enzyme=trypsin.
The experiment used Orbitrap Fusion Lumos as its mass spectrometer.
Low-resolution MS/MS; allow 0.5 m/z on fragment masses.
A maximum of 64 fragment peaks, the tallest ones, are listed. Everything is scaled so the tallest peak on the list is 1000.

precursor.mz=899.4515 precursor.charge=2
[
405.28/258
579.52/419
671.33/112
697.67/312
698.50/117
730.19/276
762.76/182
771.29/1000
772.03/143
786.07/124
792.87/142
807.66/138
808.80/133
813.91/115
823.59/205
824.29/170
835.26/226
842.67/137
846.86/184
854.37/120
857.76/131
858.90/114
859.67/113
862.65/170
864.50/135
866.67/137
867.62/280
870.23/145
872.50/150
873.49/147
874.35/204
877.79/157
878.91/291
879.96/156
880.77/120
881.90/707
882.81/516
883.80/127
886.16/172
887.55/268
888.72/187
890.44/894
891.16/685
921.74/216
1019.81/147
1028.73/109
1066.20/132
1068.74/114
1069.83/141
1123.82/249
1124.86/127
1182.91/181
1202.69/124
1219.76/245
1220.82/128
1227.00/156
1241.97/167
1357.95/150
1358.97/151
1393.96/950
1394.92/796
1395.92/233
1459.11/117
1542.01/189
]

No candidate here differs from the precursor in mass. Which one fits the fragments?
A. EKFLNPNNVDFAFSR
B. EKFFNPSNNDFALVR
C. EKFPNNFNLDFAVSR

Answer: C, EKFPNNFNLDFAVSR.

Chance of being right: 99%
Annotated peaks: 405.28 b3; 579.52 y5; 697.67 y12++; 771.29 y13++; 807.66 y7; 835.26 y14++; 890.44 precursor-H2O++; 921.74 y8; 1068.74 y9; 1182.91 y10; 1202.69 b10-NH3; 1219.76 b10; 1220.82 b10 isotope; 1393.96 y12; 1394.92 y12 isotope